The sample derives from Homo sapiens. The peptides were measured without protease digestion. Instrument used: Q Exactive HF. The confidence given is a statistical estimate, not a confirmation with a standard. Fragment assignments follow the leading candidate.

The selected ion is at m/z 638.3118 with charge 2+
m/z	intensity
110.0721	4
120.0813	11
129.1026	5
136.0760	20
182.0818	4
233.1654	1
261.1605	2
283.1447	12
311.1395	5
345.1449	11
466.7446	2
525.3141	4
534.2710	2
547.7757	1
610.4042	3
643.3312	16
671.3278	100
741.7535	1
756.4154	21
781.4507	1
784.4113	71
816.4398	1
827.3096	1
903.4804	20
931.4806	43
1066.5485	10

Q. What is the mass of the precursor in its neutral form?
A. Evaluating 2 × (m/z − 1.00728) gives 1274.609 Da.

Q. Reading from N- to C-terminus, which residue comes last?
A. Y, that is, tyrosine.

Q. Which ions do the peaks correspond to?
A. [(182.0818, "y1"), (345.1449, "y2"), (534.2710, "b4"), (671.3278, "b5"), (784.4113, "b6"), (931.4806, "b7"), (547.7757, "b8++"), (643.3312, "a5"), (756.4154, "a6"), (903.4804, "a7"), (233.1654, "int IF-CO"), (261.1605, "int IF"), (283.1447, "int FY-CO"), (311.1395, "int FY"), (110.0721, "immonium H"), (120.0813, "immonium F"), (136.0760, "immonium Y")]

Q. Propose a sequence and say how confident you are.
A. ERTFHIFYY
Probability correct: 0.99

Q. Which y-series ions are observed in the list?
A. y1 and y2.